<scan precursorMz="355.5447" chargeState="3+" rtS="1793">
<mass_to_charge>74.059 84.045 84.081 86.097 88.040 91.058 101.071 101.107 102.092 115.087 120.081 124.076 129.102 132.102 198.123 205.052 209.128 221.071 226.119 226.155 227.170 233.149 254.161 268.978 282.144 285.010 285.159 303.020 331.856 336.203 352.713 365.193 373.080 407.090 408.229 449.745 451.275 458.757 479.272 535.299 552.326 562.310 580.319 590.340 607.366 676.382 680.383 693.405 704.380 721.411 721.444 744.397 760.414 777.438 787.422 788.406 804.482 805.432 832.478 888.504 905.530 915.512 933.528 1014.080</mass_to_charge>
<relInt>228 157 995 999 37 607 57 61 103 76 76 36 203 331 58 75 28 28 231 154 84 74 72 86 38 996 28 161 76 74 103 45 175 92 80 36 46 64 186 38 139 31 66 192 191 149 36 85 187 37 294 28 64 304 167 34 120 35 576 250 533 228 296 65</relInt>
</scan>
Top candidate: KPQPRPQTL
Probability correct: 0.99
Intensity explained: 54% | Bond coverage: 5 of 8 | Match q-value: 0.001 | Protein match: Dual specificity tyrosine-phosphorylation-regulated kinase 4 (DYRK4, Q9NR20) | Measured neutral mass: 1063.612 Da
Peak annotations:
* 74.059 = imm T
* 84.045 = imm Q-NH3
* 84.081 = imm K-NH3
* 86.097 = imm L/I
* 101.071 = imm Q
* 101.107 = a1
* 132.102 = y1
* 209.128 = b2-NH3
* 226.155 = b2
* 233.149 = y2
* 336.203 = b3-H2O
* 352.713 = b6²⁺
* 408.229 = b7-NH3²⁺
* 458.757 = b8-NH3²⁺
* 479.272 = int(PQPR)
* 580.319 = int(PRPQT)
* 590.340 = b5-NH3
* 607.366 = b5
* 693.405 = y6-H2O
* 704.380 = int(PQPRPQ)
* 804.482 = a7
* 832.478 = b7
* 905.530 = a8
* 915.512 = b8-H2O
* 933.528 = b8

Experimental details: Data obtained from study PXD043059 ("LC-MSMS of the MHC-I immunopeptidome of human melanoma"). The analysed material came from Homo sapiens. Sample conditions: extract: MHC class I immunoprecipitated peptides. No protease step here; the peptides were measured undigested. Instrument | orbitrap.